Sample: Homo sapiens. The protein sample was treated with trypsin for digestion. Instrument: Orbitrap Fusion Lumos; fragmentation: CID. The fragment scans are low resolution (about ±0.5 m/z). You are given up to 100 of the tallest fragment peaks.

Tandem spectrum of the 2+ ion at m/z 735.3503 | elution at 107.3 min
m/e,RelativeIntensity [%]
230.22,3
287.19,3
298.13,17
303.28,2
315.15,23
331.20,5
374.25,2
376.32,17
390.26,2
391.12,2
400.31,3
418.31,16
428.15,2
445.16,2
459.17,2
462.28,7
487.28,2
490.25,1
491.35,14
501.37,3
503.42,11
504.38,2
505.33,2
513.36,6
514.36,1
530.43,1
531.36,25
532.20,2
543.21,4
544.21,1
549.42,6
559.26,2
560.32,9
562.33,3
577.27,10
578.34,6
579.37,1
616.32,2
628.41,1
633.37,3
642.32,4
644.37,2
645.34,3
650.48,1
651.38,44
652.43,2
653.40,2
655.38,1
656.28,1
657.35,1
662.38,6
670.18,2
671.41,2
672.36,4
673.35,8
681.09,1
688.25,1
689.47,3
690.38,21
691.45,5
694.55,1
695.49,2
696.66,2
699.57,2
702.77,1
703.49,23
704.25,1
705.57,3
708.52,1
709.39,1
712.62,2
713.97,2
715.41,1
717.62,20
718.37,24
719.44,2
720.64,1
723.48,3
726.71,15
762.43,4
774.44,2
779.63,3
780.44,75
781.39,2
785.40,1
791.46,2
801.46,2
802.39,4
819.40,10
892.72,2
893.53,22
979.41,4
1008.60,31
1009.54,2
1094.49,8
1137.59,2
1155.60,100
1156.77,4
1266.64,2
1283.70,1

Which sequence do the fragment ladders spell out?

The precursor at m/z 735.3503 with charge 2+ has a neutral mass of 1468.686 Da.

Starting from water plus a proton (19.018), the y series reads from the C-terminus:
y1 376.32: +357.30 = K(+229.16)
y2 491.35: +115.03 = D
y3 651.38: +160.03 = C(+57.02)
y4 780.44: +129.06 = E
y5 893.53: +113.09 = L/I
y6 1008.60: +115.07 = D
y7 1155.60: +147.00 = F
Gap between the last y ion and the whole peptide (MH+): 314.09 = perhaps Q + W (order unknown)

b ladder (N-terminus first), start = proton (1.007):
b2 315.15: +314.14 = perhaps Q + W (order unknown)
b3 462.28: +147.13 = F
b4 577.27: +114.99 = D
b5 690.38: +113.11 = L/I
b6 819.40: +129.02 = E
b7 979.41: +160.01 = C(+57.02)
b8 1094.49: +115.08 = D
Last b ion to MH+ minus water: 357.19 = K(+229.16)

From these steps alone: [gap 314.14]FDLEC[+57.0215]DK[+229.1629]. Leu and Ile weigh the same, so both are written L.

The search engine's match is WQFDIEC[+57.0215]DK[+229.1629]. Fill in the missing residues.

314.14: WQ, 314.138 by calculation
Total: 1468.686 Da calculated, 1468.686 Da from the precursor.

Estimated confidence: 0.99
Peak assignments:
* 1155.60 = y7
* 780.44 = y4
* 651.38 = y3
* 1008.60 = y6
* 315.15 = b2
* 893.53 = y5
* 690.38 = b5
* 376.32 = y1
* 298.13 = b2-17
* 726.71 = p-18(2+)
* 491.35 = y2
* 819.40 = b6
* 577.27 = b4
* 560.32 = b4-17
* 1094.49 = b8
* 673.35 = b5-17
* 462.28 = b3
* 662.38 = a5
* 691.45 = b5+i
* 642.32 = y8(2+)
* 762.43 = y4-18
* 1156.77 = y7+i
* 802.39 = b6-17
* 672.36 = b5-18
* 979.41 = b7
* 287.19 = a2
* 801.46 = b6-18
* 1266.64 = y8-17
* 652.43 = y3+i
* 445.16 = b3-17
* 559.26 = b4-18
* 1009.54 = y6+i
* 781.39 = y4+i